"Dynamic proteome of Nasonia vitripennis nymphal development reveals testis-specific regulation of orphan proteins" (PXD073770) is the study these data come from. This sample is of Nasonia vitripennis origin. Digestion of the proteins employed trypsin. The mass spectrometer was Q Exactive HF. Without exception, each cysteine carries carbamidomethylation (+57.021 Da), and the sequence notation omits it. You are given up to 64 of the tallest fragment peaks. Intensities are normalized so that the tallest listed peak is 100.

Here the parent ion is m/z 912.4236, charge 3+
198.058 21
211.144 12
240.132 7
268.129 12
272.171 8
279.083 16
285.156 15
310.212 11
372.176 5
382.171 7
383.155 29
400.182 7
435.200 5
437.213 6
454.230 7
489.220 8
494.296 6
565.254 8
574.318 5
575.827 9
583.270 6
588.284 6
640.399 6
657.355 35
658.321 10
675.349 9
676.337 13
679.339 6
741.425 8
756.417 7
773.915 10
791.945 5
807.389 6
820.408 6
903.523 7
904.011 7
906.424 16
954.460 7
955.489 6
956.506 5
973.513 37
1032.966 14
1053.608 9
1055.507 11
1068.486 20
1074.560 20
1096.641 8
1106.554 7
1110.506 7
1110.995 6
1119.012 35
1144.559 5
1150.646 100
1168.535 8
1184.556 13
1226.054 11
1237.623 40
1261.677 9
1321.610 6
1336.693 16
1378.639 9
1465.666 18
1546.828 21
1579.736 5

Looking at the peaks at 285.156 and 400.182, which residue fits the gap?
Delta = 115.026; match: aspartate (D) (residue mass 115.027).

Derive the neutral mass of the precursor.
2734.249 Da, which is the difference m/z − 1.00728 multiplied by 3.

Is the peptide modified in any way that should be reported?
No, none.

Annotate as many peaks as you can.
y3+ +FDR: 437.21
y5+ +LE: 679.34
y6+ +Q: 807.39
y7+ +F: 954.46
y8+ +T: 1055.51
y9+ +E: 1184.56
y10+ +H: 1321.61
y11+ +G: 1378.64
y12+ +S: 1465.67
y17++: 1032.97
y18++ +A: 1068.49
y19++ +T: 1119.01
y20++ +V: 1168.54
y21++ +D: 1226.05
b3+ +QGV: 285.16
b4+ +D: 400.18
y19-NH3++: 1110.51
b3-NH3+: 268.13
b4-H2O+: 382.17
b4-NH3+: 383.16
b6-NH3+: 583.27
precursor-H2O+++: 906.42

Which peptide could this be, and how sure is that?
QGVDVTANQDEISGHETFQLEFDR (confident, 99%)

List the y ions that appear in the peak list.
y3, y5, y6, y7, y8, y9, y10, y11, y12, y17, y18, y19, y20 and y21.